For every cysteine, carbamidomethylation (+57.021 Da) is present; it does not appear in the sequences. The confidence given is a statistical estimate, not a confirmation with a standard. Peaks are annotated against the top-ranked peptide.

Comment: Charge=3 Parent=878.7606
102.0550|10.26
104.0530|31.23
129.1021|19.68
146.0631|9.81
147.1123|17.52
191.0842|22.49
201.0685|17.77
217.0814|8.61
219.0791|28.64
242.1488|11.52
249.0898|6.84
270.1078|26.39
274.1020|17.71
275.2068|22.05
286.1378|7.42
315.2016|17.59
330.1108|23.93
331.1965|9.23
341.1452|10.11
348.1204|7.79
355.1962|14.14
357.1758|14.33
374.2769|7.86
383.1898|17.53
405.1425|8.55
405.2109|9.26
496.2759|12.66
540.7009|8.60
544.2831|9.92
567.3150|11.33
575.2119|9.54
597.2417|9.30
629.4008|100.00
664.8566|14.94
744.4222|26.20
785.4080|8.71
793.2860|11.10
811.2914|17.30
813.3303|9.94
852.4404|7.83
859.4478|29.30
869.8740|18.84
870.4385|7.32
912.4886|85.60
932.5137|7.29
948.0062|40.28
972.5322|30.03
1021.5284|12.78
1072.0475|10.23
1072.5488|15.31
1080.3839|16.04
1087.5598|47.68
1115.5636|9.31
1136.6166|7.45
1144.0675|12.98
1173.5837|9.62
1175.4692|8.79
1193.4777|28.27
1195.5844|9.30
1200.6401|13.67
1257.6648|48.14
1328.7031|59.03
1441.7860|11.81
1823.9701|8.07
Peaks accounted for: {"y6": 629.4008, "y18(2+)": 912.4886, "y13": 1328.7031, "y12": 1257.6648, "y10": 1087.5598, "y19(2+)": 948.0062, "imm(M)": 104.0530, "y9": 972.5322, "y8": 859.4478, "b2": 219.0791, "b12": 1193.4777, "PGD internal": 270.1078, "y7": 744.4222, "b3-18": 330.1108, "a2": 191.0842, "y2": 275.2068, "y1-18": 129.1021, "b2-18": 201.0685, "SEG internal": 274.1020, "y6(2+)": 315.2016, "PGDL internal": 383.1898, "y1": 147.1123, "b8": 811.2914, "b11": 1080.3839, "y21(2+) isotope": 1072.5488, "y13(2+)": 664.8566, "AGLD internal": 357.1758, "PSAV internal": 355.1962, "y11": 1200.6401, "y23(2+)": 1144.0675, "y20(2+)": 1021.5284, "PGDLI internal": 496.2759, "y14": 1441.7860, "IAG internal": 242.1488, "PGDLIA internal": 567.3150, "b8-18": 793.2860, "imm(E)": 102.0550, "y21(2+)": 1072.0475, "APGD internal": 341.1452, "y10(2+)": 544.2831, "b6-18": 575.2119, "y22(2+)": 1115.5636, "b12-18": 1175.4692, "SE internal": 217.0814, "b4": 405.1425, "y18": 1823.9701, "y3": 374.2769, "b3": 348.1204, "GDL internal": 286.1378, "TM(+15.99) internal": 249.0898}
Candidate peptides:
1. MSEGSTM(+15.99)APGDLIAGLDLDDPSAVKK	firm, 99%
Mods: oxidation on M7
Chemical formula: C110H184N28O42S2
Calculated monoisotopic mass: 2633.2564 Da
Mass error: +1.3 ppm
Intensity explained: 89%
Bond coverage: 20 of 25
Protein: Uncharacterized protein (AXG93_399s1250, A0A176WL04)
Location: 725-750
Neutral mass: 2633.260 Da
Residues whose order the peaks leave open: M1-S2, P9-D11, P21-A23

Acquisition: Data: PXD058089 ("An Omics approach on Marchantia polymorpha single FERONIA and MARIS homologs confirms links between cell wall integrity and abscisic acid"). Taxonomy: Marchantia polymorpha. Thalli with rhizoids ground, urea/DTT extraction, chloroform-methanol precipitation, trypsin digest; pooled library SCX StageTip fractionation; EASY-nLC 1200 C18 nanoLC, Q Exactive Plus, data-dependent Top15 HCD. Conditions of this sample: run type: fraction series; material: thallus with rhizoids; pooled conditions: Tak-1, Tak-2, Mpfer-1, Mpmri-1; extract: strong cation exchange fractionation; fraction: SCX fraction 5. Proteolysis was carried out with trypsin. The peptide ions were fragmented by HCD; the mass spectrometer was Q Exactive Plus.